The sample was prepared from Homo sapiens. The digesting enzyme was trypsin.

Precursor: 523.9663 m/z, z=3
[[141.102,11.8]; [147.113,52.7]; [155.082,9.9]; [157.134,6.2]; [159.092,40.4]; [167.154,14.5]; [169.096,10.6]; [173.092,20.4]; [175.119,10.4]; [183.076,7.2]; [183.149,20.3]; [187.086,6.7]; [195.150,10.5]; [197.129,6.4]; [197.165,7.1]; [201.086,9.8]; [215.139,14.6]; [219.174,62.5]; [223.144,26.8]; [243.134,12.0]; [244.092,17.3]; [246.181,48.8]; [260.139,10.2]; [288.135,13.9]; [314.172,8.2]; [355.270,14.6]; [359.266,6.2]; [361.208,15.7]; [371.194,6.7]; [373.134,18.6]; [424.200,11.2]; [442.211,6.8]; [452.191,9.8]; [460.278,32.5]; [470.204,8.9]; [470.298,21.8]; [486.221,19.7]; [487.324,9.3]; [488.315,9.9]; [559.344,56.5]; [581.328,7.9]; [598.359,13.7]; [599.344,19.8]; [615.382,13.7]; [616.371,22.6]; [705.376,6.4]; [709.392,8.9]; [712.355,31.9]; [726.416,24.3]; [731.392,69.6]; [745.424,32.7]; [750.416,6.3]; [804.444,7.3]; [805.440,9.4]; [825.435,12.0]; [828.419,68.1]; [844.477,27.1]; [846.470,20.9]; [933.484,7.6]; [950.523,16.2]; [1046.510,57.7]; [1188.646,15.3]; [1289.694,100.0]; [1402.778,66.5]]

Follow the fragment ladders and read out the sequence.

A precursor at m/z 523.9663 with charge 3+ means a neutral mass of 1568.877 Da.

Take water plus a proton (19.018) as the start and read the y series from the C-terminus:
y1 147.113: +128.095 = K
y2 246.181: +99.068 = V
y3 359.266: +113.085 = L/I
y4 488.315: +129.049 = E
y5 616.371: +128.056 = Q
y6 731.392: +115.021 = D
y7 844.477: +113.085 = L/I
MH+ exceeds the last y ion by 725.41, corresponding to an open gap

Starting from a proton (1.007), the b series reads from the N-terminus:
b ion 355.270: +354.263 = an open gap
b ion 470.298: +115.028 = D
b ion 598.359: +128.061 = Q
b ion 726.416: +128.057 = Q

That gives [gap 354.263]DQQLDQELVK; these steps do not settle the rest. Leu and Ile weigh the same, so both are written L.

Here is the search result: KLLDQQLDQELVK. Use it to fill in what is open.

KLL weighs 354.263, for the gap of 354.263.
The whole peptide comes to 1568.877 Da, against 1568.877 measured.

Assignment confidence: firm, 99%
Marked peaks: 147.113 is y1, 246.181 is y2, 355.270 is b3, 359.266 is y3, 371.194 is internal-QEL, 373.134 is internal-DQE, 470.298 is b4, 486.221 is internal-LDQE, 488.315 is y4, 581.328 is b5-NH3, 598.359 is b5, 599.344 is y5-NH3, 616.371 is y5, 709.392 is b6-NH3, 726.416 is b6, 731.392 is y6, 844.477 is y7
Looks chimeric with: EATWVVDVK [z=2] - 201.086 is b2, 361.208 is y3, 460.278 is y4, 559.344 is y5, 745.424 is y6, 846.470 is y7